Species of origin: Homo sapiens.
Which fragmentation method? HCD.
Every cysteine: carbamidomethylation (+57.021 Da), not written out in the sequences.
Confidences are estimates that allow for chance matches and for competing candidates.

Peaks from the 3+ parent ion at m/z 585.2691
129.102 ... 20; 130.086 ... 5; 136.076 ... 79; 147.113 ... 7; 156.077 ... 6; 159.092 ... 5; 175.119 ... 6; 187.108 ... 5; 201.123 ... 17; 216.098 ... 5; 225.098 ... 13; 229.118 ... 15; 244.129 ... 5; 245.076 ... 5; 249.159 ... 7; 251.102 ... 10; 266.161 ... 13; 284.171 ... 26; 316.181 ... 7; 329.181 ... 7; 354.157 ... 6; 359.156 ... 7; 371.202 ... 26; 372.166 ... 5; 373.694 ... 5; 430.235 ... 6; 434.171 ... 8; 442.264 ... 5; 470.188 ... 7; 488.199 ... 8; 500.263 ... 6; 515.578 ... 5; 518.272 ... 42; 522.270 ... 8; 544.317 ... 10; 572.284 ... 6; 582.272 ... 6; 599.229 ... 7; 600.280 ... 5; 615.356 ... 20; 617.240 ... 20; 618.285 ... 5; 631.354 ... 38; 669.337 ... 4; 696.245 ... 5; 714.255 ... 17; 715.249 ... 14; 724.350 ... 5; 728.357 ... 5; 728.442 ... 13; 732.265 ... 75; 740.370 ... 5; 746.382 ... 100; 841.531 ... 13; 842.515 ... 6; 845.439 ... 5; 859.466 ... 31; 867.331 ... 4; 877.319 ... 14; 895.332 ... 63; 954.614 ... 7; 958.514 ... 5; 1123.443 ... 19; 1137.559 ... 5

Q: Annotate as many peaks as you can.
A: {"y1": 147.113, "y2": 284.171, "y3": 371.202, "y4": 518.272, "y5": 631.354, "y5(2+)": 316.181, "y6": 746.382, "y6(2+)": 373.694, "y7": 859.466, "y7(2+)": 430.235, "y9": 1137.559, "b2": 244.129, "b3": 359.156, "b4": 488.199, "b5": 617.240, "b6": 732.265, "b7": 895.332, "b9": 1123.443, "y1-H2O": 129.102, "y1-NH3": 130.086, "y2-H2O": 266.161, "y4-H2O": 500.263, "b4-H2O": 470.188, "b5-H2O": 599.229, "b6-H2O": 714.255, "b7-H2O": 877.319, "a7": 867.331, "internal LD-CO": 201.123, "internal SH": 225.098, "internal LD": 229.118, "internal DE": 245.076, "internal FSH-H2O": 354.157, "internal FSH": 372.166, "imm Y": 136.076}

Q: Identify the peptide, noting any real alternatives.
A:
* KDDEEN(+0.98)YLDLFSHK: confident